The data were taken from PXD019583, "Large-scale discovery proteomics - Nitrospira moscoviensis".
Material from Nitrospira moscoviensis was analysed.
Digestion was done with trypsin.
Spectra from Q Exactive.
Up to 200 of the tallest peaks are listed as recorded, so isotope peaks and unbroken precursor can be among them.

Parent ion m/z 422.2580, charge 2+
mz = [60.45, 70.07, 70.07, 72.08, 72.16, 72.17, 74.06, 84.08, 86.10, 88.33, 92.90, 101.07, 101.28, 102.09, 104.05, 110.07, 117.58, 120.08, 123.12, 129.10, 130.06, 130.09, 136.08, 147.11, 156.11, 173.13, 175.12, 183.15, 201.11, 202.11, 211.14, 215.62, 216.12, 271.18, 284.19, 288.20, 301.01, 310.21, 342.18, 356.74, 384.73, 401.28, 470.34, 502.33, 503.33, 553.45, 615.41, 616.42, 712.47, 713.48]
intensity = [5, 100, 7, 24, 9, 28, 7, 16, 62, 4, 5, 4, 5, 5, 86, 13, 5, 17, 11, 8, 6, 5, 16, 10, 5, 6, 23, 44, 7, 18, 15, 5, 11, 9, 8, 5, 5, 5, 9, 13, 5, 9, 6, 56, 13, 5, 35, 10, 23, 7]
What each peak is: 175.12 [y1], 288.20 [y2], 401.28 [y3], 502.33 [y4], 615.41 [y5], 712.47 [y6], 356.74 [y6++], 342.18 [b3], 271.18 [y2-NH3], 201.11 [a2], 183.15 [internal PL-CO], 211.14 [internal PL], 70.07 [imm. P], 74.06 [imm. T], 86.10 [imm. L/I], 104.05 [imm. M], 503.33 [y4 iso1], 616.42 [y5 iso1], 713.48 [y6 iso1]
Proposed peptide: MPLTILR
Probability correct: 99%
Calculated mass: 842.5048 Da; Intensity explained: 65%; Backbone bonds with an ion: 6 of 6; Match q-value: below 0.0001; Protein: Squalene--hopene cyclase (shc, A0A0K2G895); Species: Nitrospira moscoviensis; Measured neutral mass: 842.501 Da